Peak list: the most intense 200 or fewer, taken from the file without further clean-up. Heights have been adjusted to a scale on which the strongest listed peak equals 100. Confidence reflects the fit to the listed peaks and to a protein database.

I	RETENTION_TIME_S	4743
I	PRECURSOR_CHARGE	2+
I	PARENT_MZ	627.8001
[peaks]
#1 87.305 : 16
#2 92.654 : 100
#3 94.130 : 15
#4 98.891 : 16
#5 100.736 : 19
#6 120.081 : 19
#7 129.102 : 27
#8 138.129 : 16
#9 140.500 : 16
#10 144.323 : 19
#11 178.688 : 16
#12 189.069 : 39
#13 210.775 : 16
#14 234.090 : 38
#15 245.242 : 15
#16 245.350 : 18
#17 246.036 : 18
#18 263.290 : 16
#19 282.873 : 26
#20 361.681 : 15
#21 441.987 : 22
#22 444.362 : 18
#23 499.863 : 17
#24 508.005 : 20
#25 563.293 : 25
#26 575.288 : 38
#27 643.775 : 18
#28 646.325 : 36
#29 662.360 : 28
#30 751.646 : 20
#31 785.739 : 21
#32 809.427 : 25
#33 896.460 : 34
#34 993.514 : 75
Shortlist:
* C[Carbamidomethyl]TPSFVSFGPR - very high
Theoretical neutral mass: 1253.5863 Da
Intensity explained: 28%
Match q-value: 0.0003
From protein: Heat shock protein 4a (HSPA4, A0A671TS18)
Order taken from the database: C1-T2, S7-R11
Fragment assignments:
993.514: y9+
234.090: a2+
896.460: y8+
662.360: y6+
809.427: y7+
563.293: y5+
120.081: imm F

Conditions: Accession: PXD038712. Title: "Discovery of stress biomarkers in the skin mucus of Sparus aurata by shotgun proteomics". The sample comes from Sparus aurata. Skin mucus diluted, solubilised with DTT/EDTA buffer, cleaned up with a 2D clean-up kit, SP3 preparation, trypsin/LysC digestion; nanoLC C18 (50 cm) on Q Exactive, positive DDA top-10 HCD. Experimental condition: material: skin mucus; treatment: hypoxia. The enzyme used for digestion was trypsin. What were the spectra measured on? Q Exactive.